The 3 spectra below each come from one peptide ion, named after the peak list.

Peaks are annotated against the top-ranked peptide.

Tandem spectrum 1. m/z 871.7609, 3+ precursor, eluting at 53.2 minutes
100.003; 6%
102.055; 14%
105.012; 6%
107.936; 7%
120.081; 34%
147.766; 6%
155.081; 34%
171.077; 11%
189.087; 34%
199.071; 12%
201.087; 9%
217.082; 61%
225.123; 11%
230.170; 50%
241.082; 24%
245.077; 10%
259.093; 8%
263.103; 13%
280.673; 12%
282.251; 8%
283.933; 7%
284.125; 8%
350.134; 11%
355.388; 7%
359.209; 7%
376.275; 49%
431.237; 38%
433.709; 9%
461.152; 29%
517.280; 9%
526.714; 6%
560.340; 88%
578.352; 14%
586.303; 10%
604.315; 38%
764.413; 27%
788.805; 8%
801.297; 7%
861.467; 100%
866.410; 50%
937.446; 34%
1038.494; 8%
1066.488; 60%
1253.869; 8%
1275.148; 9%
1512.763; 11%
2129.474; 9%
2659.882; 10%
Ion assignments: {"376.275": "y_1", "578.352": "y_2", "764.413": "y_4", "861.467": "y_5", "431.237": "y_5 2+", "359.209": "b_1", "517.280": "b_3", "604.315": "b_4", "866.410": "b_6", "937.446": "b_7", "1066.488": "b_8", "560.340": "y_2-H2O", "586.303": "b_4-H2O", "1038.494": "a_8", "155.081": "int(PG)", "189.087": "int(SE-CO)", "199.071": "int(SE-H2O)", "201.087": "int(AE)", "217.082": "int(SE)", "241.082": "int(EE-H2O)", "245.077": "int(ED)", "259.093": "int(EE)", "263.103": "int(FD)", "284.125": "int(PGE)", "350.134": "int(SFD)", "461.152": "int(SEED)", "102.055": "E immonium", "120.081": "F immonium", "230.170": "tag ion"}
Top hit: (tmt)-ESASFDAEISEEDIPGEW(ox)K(tmt)
How sure: 90%
Close rivals: none in contention
Mass error: +2.8 ppm
Intensity explained: 85%
From protein: Titin (Ttn, A2ASS6)
Order not shown by the fragments: S2-A3, F5-D6, I9-I14, G16-E17

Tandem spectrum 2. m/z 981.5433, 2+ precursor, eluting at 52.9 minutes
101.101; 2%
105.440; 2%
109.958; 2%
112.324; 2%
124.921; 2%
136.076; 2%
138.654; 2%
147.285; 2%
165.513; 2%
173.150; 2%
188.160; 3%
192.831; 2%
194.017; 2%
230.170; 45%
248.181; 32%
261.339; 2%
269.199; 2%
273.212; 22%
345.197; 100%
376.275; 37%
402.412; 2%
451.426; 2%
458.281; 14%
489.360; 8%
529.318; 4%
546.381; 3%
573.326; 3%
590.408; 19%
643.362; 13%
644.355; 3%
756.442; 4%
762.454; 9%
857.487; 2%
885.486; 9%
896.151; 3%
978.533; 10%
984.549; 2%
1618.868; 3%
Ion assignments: {"376.275": "y_1", "489.360": "y_2", "590.408": "y_3", "762.454": "y_5", "978.533": "y_7", "345.197": "b_1", "458.281": "b_2", "529.318": "b_3", "643.362": "b_4", "756.442": "b_5", "885.486": "b_6", "984.549": "b_7", "857.487": "a_6", "230.170": "tag ion"}
Top hit: (tmt)-N(deam)LANLEVSEGDTIK(tmt)
How sure: 99%
Close rivals: none in contention
Mass error: -0.1 ppm
Intensity explained: 73%
From protein: Titin (Ttn, A2ASS6)
Order not shown by the fragments: S8-E9, G10-D11

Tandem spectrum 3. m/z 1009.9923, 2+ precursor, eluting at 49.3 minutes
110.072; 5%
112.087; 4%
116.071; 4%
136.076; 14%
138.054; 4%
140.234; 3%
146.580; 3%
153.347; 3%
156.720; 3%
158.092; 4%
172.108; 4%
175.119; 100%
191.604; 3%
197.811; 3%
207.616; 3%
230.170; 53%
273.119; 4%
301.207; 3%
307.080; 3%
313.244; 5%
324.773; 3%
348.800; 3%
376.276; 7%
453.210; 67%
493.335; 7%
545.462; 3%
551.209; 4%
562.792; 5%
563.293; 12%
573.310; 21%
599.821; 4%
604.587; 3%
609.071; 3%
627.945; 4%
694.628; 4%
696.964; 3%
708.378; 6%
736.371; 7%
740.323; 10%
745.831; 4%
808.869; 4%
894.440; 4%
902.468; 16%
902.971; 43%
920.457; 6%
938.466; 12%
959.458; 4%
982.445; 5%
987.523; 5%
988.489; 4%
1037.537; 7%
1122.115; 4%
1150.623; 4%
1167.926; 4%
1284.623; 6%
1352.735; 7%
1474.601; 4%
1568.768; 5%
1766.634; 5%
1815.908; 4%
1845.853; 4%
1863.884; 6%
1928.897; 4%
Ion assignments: {"175.119": "y_1", "453.210": "y_3", "740.323": "y_6", "982.445": "y_8", "573.310": "b_2", "736.371": "b_3", "938.466": "b_5", "1037.537": "b_6", "1150.623": "b_7", "158.092": "y_1-NH3", "273.119": "y_2-NH3", "551.209": "y_4-NH3", "920.457": "b_5-H2O", "708.378": "a_3", "112.087": "R-NH3 immonium", "136.076": "Y immonium", "230.170": "tag ion"}
Top hit: (tmt)-DK(succ)YTTVLETADYDR
How sure: 90%
Close rivals: none in contention
Mass error: +0.9 ppm
Intensity explained: 57%
From protein: Nebulin (Neb, A0A571BF58)
Order not shown by the fragments: D1-K2, T9-D11, Y12-D13

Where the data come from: Sampled organism(s): Mus musculus. Recorded for this sample: strain: C57BL/6 background; material: tibialis anterior muscle; health: mixed: healthy and Duchenne muscular dystrophy models; time: 16 weeks of age; multiplexed genotypes: wild type, mdx, mdx52 (3 mice each); fraction: IEF fraction 03. Enzyme used for proteolysis: trypsin. Spectra were acquired by HCD fragmentation; the instrument was Q Exactive.